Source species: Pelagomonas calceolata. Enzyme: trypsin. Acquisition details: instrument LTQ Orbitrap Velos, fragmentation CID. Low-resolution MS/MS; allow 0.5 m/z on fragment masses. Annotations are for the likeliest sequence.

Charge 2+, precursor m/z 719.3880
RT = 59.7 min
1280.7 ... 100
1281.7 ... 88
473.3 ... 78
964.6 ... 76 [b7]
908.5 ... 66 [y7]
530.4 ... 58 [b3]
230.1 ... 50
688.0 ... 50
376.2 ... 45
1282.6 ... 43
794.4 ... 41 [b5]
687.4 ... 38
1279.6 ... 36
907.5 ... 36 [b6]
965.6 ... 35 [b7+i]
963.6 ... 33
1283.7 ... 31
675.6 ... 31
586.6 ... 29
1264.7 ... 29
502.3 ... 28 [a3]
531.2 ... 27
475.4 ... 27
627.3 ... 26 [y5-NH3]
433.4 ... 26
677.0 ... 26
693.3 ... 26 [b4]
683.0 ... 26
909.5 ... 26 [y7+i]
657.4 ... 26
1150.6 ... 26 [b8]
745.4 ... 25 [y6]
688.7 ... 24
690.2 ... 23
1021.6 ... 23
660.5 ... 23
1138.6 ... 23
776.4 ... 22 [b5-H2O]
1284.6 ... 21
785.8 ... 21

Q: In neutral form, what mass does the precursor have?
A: The m/z less the proton mass (1.00728), all multiplied by 2, is 1436.761 Da.

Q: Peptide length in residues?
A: 10 amino acid residues.

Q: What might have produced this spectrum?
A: (+229.16)-GNEYTIGWLR (prob. 99%)

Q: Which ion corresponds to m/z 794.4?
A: At m/z 794.4 the ion is b5, which denotes the first 5 residues (GNEYT), charge 1+.

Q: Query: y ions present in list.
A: y6 and y7.

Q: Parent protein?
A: Uncharacterized protein (PECAL_2P11470, A0A8J2SAA3), residues 142 to 151; it is shared, with other genes numbering 2.